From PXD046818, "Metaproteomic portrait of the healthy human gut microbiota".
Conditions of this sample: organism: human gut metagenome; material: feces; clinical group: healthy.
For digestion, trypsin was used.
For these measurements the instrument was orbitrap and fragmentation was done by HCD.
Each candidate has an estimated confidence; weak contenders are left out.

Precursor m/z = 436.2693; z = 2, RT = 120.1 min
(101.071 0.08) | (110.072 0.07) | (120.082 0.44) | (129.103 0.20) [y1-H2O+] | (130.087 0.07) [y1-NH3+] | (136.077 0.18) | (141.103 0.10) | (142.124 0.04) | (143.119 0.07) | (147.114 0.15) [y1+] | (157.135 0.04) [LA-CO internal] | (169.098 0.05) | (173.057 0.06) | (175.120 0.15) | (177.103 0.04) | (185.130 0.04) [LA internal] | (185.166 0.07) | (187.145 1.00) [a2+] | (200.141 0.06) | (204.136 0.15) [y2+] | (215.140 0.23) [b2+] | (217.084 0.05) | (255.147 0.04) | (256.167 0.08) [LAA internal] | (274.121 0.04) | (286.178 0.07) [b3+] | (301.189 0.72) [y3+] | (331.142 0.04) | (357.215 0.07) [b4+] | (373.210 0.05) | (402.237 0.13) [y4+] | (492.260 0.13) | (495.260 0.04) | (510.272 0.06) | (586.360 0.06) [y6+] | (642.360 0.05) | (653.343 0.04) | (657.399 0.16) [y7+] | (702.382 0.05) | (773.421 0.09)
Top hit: TLAALTPGK
Confidence in the match: 0.99
Modified residues: none | Formula: C39H70N10O12 | Monoisotopic mass: 870.5175 Da | Mass error: +7.5 ppm | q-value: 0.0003 | Observed mass: 870.524 Da